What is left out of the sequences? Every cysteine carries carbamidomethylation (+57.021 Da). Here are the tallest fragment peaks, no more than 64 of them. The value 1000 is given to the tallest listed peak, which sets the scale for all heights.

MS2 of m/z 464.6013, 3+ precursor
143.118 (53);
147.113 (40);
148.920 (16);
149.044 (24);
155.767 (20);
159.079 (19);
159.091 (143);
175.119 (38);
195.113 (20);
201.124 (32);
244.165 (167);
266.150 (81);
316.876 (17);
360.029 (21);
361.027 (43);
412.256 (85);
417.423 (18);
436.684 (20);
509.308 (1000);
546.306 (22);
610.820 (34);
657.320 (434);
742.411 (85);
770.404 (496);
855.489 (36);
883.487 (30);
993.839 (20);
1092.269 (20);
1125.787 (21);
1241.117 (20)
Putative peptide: ERELELIPPAPK
Assignment confidence: near certain
Molecular formula: C63H106N16O19 | Calculated monoisotopic mass: 1390.7820 Da | Protein match: Pre-mRNA-splicing factor Syf1/CRNKL1-like C-terminal HAT-repeats domain-containing protein (syf-3, A9D4S6) | Position in protein: 44-55 | Protein's organism: Caenorhabditis elegans | Order taken from the database: E1-E5, P9-A10
Peak identities:
143.118 (53) (?);
147.113 (40) (y1);
148.920 (16) (?);
149.044 (24) (?);
155.767 (20) (?);
159.079 (19) (?);
159.091 (143) (?);
175.119 (38) (?);
195.113 (20) (int PP);
201.124 (32) (?);
244.165 (167) (y2);
266.150 (81) (int PPA);
316.876 (17) (?);
360.029 (21) (?);
361.027 (43) (?);
412.256 (85) (y4);
417.423 (18) (?);
436.684 (20) (?);
509.308 (1000) (y5);
546.306 (22) (?);
610.820 (34) (?);
657.320 (434) (b5);
742.411 (85) (a6);
770.404 (496) (b6);
855.489 (36) (a7);
883.487 (30) (b7);
993.839 (20) (?);
1092.269 (20) (?);
1125.787 (21) (?);
1241.117 (20) (?)

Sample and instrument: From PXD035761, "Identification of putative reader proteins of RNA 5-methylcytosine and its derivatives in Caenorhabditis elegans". Sample source (organism): Caenorhabditis elegans. The sample: material: whole worm lysate, RNA bait pulldown; time: gravid adult; medium: NGM plates with E. coli HB101. The digestion used trypsin. Measured on Q Exactive. Fragment m/z values are singly charged equivalents where a charge could be assigned, and as recorded otherwise.